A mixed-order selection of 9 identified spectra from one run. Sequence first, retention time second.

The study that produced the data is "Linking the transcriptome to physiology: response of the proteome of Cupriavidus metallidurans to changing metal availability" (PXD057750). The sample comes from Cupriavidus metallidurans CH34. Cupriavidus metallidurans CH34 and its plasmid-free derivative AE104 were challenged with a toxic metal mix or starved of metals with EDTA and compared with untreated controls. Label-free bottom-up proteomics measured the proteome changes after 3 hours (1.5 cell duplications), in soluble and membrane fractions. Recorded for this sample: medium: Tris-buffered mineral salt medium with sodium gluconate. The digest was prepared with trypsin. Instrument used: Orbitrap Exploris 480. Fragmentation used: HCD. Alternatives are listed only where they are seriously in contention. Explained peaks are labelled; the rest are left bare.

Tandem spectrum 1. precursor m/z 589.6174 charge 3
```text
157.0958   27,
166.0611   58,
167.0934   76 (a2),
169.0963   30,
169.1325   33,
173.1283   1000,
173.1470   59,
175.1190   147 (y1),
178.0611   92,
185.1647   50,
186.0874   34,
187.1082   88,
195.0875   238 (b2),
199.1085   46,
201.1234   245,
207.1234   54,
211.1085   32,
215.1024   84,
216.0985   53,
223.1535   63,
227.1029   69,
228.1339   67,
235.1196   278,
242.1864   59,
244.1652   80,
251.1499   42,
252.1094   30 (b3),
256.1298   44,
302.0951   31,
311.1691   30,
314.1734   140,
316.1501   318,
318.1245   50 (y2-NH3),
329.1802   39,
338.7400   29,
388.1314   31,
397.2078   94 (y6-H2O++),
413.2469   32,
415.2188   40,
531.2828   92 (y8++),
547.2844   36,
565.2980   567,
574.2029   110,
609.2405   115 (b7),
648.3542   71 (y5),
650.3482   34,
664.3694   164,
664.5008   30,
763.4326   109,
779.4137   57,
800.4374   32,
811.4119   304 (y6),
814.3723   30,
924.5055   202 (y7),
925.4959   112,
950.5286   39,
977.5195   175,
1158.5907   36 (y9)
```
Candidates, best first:
#1 GHGGNADPHLYSLLC(+57.02)R (confidence 99%)
Likely co-fragmented peptide: TVDVVVPASYK (2+, m/z 589.33): b2 201.1234, b3 316.1501, b4 415.2188, y5 565.2980, y6 664.3694, y7 763.4326
Elution time: 63.4 minutes

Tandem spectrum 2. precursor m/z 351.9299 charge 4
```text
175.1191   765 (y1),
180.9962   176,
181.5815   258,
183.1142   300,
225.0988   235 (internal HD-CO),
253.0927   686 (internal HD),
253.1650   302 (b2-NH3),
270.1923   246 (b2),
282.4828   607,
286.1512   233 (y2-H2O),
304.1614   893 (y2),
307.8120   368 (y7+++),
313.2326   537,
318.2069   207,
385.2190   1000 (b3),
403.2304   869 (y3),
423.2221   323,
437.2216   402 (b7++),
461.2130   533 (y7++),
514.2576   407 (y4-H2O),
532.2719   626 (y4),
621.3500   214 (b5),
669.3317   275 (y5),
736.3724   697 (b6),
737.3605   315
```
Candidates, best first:
#1 IRDVHDHEVER (confidence 99%)
Elution time: 14.4 minutes

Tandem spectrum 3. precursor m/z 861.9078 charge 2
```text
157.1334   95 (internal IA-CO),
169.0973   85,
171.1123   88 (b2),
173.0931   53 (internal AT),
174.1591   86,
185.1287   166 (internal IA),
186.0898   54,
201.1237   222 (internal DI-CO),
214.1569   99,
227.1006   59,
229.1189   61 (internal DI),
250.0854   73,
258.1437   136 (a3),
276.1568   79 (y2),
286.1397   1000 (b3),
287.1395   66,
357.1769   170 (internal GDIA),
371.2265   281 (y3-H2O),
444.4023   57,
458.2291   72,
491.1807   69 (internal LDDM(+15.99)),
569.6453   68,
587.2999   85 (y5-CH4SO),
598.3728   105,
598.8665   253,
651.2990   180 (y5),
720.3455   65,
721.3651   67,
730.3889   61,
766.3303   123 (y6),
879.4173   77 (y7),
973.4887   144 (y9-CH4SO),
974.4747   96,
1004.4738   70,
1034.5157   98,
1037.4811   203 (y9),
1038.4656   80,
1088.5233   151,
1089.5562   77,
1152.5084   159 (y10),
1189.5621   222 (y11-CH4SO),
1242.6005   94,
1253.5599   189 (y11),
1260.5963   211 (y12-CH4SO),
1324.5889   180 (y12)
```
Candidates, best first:
#1 LGDIATDGTLDDM(+15.99)IEK (confidence 99%)
Elution time: 73.5 minutes

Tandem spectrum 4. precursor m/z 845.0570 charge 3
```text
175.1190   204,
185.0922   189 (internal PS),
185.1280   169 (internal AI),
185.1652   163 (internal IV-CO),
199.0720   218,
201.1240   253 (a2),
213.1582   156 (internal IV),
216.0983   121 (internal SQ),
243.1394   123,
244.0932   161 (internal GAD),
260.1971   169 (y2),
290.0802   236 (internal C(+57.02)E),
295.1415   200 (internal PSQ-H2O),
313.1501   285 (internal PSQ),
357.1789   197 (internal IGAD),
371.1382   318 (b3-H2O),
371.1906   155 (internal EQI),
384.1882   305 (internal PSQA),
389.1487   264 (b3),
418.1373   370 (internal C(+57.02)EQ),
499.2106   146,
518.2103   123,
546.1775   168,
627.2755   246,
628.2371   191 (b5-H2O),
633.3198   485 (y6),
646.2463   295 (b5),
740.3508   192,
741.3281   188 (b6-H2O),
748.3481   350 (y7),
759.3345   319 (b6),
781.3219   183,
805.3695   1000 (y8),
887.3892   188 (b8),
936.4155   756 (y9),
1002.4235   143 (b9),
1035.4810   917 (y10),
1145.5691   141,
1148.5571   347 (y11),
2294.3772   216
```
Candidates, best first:
#1 EVC(+57.02)EQIGADPSQAIVMGDGSNDLK (confidence 99%)
Elution time: 87.7 minutes

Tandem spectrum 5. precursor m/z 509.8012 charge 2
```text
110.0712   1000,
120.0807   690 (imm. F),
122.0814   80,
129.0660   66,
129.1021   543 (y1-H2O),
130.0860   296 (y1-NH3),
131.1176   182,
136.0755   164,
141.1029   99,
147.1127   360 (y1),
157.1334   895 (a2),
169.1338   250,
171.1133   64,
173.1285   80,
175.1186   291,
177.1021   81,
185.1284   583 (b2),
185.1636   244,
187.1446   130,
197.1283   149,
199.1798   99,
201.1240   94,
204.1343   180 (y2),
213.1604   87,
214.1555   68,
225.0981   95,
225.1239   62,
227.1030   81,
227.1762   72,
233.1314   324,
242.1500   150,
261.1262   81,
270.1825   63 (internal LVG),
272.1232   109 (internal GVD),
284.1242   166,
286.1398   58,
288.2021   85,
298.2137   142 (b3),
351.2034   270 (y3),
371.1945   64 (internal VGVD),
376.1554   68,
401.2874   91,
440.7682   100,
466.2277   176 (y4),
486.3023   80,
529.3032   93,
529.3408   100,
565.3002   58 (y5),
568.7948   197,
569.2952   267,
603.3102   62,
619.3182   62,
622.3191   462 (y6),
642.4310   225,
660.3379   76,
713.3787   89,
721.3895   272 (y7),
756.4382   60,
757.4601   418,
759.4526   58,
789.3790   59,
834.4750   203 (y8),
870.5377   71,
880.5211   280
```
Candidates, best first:
#1 AILVGVDFGK (confidence 99%)
Likely co-fragmented peptide: M(+15.99)LDIQLLR (2+, m/z 509.29): y1 175.1186, b2 261.1262, y2 288.2021, b3 376.1554, y3 401.2874, y5 642.4310, y6 757.4601, y7 870.5377
Elution time: 89.5 minutes

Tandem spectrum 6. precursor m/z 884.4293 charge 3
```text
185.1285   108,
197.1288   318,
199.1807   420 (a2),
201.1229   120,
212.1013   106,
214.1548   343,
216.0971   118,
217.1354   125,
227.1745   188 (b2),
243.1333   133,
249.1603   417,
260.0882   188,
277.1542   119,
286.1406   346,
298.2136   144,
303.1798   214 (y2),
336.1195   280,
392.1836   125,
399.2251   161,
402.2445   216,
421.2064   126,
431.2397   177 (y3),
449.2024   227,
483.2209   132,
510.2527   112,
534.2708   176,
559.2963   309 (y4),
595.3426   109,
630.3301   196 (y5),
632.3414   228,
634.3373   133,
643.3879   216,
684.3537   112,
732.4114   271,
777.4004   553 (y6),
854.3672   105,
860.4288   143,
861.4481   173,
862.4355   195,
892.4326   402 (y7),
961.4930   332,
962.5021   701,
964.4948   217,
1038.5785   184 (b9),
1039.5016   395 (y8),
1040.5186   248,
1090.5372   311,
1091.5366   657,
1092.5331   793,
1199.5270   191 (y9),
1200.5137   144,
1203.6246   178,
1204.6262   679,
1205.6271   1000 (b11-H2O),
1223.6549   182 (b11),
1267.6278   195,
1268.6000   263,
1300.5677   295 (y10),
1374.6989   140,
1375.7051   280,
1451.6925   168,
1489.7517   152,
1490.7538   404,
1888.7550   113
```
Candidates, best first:
#1 ILQSIAHFQNAQTC(+57.02)FDFAQQQR (confidence 99%)
Likely co-fragmented peptide: IYDGLLETEVTEVQR (2+, m/z 882.95): b2 277.1542, b3 392.1836, y3 402.2445, b4 449.2024, y5 632.3414, y8 961.4930, y9 1090.5372, y10 1203.6246
Elution time: 97.2 minutes

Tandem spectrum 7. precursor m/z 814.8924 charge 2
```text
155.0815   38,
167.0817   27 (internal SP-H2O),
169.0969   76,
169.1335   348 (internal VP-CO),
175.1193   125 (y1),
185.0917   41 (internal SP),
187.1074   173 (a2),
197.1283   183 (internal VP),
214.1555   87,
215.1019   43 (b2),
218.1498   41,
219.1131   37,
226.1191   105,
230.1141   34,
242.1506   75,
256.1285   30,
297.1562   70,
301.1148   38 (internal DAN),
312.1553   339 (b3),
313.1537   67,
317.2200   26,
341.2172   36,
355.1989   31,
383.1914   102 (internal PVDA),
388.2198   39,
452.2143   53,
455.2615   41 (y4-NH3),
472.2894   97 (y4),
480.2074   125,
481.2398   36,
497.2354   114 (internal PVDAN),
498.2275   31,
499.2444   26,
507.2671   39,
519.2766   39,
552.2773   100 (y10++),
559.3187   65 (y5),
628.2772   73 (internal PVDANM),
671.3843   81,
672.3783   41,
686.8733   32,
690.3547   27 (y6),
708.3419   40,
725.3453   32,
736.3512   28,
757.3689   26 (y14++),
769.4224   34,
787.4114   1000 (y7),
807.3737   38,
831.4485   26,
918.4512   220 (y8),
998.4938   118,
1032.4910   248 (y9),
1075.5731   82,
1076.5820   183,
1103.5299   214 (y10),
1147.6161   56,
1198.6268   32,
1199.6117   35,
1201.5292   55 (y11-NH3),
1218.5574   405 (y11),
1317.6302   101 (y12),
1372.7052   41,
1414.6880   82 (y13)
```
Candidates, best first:
#1 DVPVDANMPMSPTVR (confidence 99%)
Elution time: 78.8 minutes

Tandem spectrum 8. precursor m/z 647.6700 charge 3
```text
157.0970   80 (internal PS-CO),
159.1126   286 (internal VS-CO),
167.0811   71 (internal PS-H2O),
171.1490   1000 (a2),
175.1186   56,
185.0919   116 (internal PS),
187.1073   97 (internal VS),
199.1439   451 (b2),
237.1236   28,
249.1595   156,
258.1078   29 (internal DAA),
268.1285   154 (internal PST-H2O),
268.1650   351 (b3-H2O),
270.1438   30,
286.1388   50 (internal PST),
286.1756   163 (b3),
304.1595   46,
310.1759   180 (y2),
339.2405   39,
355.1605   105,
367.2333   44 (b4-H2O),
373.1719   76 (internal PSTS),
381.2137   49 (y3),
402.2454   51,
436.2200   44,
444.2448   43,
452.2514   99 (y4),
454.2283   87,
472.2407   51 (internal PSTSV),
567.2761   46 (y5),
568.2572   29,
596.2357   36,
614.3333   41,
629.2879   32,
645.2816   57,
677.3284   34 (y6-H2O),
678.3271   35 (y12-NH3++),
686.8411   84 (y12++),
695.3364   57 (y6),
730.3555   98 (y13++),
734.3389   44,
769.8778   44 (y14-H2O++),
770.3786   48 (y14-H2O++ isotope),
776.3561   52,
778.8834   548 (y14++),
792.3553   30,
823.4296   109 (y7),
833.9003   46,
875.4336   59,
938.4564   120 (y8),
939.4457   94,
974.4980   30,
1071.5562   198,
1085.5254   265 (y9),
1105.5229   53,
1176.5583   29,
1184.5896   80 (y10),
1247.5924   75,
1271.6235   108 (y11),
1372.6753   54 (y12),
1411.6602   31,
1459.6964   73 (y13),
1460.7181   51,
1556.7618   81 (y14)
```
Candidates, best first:
#1 VVSVPSTSVFDKQDAAYK (confidence 99%)
Elution time: 69.7 minutes

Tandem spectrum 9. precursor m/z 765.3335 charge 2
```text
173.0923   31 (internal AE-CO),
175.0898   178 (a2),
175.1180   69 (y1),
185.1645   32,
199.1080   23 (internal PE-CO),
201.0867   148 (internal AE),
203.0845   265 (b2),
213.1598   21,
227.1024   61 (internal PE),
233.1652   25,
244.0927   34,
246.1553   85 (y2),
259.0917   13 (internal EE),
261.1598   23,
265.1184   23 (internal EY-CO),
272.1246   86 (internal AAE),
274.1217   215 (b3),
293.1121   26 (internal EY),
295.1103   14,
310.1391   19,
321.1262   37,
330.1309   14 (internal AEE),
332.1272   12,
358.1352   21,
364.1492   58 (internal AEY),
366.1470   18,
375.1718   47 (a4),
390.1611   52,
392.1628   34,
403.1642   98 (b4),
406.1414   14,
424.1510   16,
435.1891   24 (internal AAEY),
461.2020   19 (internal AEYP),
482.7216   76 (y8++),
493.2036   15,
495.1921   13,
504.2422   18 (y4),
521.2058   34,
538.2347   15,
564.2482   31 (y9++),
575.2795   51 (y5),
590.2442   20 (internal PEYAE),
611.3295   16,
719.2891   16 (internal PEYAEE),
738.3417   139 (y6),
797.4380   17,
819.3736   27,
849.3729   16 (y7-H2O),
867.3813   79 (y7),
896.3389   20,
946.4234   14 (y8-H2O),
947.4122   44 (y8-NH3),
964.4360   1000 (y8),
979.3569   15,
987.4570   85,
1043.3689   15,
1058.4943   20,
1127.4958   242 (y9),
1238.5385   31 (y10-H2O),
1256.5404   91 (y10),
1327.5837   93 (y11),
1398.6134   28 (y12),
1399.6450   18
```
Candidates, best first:
#1 MAAEYPEYAEEAR (confidence 99%)
Elution time: 50.0 minutes